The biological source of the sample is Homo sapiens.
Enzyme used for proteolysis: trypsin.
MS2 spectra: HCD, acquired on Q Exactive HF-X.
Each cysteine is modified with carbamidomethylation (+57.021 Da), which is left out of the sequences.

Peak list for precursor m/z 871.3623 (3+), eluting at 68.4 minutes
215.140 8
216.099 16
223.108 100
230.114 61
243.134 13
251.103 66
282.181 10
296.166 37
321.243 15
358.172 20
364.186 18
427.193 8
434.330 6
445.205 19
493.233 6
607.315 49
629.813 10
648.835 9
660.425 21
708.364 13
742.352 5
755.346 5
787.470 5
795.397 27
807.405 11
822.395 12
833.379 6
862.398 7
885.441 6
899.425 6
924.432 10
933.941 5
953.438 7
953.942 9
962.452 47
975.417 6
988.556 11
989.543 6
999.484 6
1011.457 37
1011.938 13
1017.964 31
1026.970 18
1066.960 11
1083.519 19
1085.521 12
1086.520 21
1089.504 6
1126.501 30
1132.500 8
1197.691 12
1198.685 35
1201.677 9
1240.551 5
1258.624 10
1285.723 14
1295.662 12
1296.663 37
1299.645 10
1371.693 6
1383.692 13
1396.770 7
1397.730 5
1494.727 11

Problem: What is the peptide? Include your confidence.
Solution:
#1 SYLEGS[Phospho]S[Phospho]DNQLK[Label:2H(4)]DSESTPVDDR[Label:13C(6)], probability 99%

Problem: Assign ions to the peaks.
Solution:
215.140: int(LE-CO)
223.108: a2
243.134: int(LE)
251.103: b2
296.166: y2
364.186: b3
493.233: b4
607.315: y5
629.813: y11^2
708.364: y6
795.397: y7
807.405: y14^2
899.425: y16-H3PO4^2
924.432: y8
1011.457: y9
1126.501: y10
1132.500: y20-H3PO4^2
1258.624: y11
1371.693: y12